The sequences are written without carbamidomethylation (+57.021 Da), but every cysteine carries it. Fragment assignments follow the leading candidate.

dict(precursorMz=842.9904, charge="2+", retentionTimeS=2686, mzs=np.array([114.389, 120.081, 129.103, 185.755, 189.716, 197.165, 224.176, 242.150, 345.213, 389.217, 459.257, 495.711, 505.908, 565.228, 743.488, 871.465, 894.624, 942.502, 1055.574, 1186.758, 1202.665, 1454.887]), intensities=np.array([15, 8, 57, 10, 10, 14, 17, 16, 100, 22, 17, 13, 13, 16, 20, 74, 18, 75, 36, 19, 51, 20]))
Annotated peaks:
345.213: y3
459.257: y4
871.465: y8
942.502: y9
1202.665: y11
743.488: b6
129.103: y1-H2O
224.176: b2-H2O
242.150: internal LQ
389.217: internal LQF
120.081: imm. F
Proposed sequence: KLLQFLAGQQVNPTK, fairly high
Modifications: none | Calculated mass: 1683.9672 Da | Mass error: -0.6 ppm | Protein's organism: Homo sapiens | Observed mass: 1683.966 Da | Residues whose order the peaks leave open: K1-Q4, F5-L6, G8-V11, P13-K15

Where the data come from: Sample: Homo sapiens. Protein digestion was performed with trypsin. The data were collected using HCD fragmentation.